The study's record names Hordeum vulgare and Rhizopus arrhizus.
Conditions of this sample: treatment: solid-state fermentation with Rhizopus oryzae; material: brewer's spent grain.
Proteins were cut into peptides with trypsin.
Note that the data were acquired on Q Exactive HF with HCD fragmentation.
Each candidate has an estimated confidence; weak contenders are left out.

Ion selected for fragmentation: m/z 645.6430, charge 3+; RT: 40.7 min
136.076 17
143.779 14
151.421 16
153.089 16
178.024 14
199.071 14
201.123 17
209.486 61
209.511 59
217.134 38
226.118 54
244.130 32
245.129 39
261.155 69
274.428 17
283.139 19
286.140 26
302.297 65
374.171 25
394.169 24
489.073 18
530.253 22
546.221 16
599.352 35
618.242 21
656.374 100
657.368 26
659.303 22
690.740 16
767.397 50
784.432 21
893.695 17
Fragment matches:
656.374  y_6
261.155  y_2
767.397  y_7-NH3
599.352  y_5
244.130  y_2-NH3
286.140  b_3
374.171  internal-PFE
659.303  b_6
618.242  internal-PFEED
784.432  y_7
283.139  internal-QGP
Best match: IGDPFEEDTFQGPQINK
P(correct): 90%
Also possible: none
PTMs: none | Elemental formula: C86H127N21O30 | Calculated mass: 1933.9058 Da | Error: +0.7 ppm | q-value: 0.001 | Observed mass: 1933.907 Da | Order not shown by the fragments: I1-D3, P4-E6, E7-F10, P13-I15, N16-K17